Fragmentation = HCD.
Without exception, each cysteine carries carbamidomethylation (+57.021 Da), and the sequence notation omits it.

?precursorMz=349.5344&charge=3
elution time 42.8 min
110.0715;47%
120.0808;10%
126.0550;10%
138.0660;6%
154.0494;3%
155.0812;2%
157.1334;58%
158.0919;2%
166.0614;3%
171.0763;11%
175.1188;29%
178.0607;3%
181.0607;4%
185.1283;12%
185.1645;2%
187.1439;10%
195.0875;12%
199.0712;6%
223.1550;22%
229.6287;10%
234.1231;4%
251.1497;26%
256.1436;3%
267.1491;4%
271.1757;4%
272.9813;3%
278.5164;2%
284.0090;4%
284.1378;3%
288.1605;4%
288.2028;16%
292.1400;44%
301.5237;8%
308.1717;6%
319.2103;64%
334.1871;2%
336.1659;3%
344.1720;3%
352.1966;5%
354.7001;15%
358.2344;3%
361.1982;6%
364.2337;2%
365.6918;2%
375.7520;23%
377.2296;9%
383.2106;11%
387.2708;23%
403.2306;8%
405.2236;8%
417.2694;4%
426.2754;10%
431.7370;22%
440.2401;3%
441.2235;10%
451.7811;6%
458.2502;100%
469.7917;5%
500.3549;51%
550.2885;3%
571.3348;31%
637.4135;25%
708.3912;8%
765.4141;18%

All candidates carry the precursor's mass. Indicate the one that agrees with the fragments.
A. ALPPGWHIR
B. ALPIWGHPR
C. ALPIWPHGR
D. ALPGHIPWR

D; ALPGHIPWR. Looking at matched b and y ions, we get 6 for A, 5 for B, 5 for C and 11 for D.

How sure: very strong, 99%
Marked peaks: 110.0715 = imm H, 155.0812 = int PG, 157.1334 = a2, 158.0919 = y1-NH3, 175.1188 = y1, 185.1283 = b2, 195.0875 = int GH, 223.1550 = int HI-CO, 229.6287 = y3++, 251.1497 = int HI, 256.1436 = int PW-CO, 284.1378 = int PW, 288.1605 = y7+++, 292.1400 = int PGH, 308.1717 = int GHI, 344.1720 = y2-NH3, 354.7001 = y5++, 361.1982 = y2, 383.2106 = y6++, 405.2236 = int LPGH, 431.7370 = y7++, 440.2401 = y3-H2O, 441.2235 = y3-NH3, 458.2502 = y3, 571.3348 = y4, 708.3912 = y5, 765.4141 = y6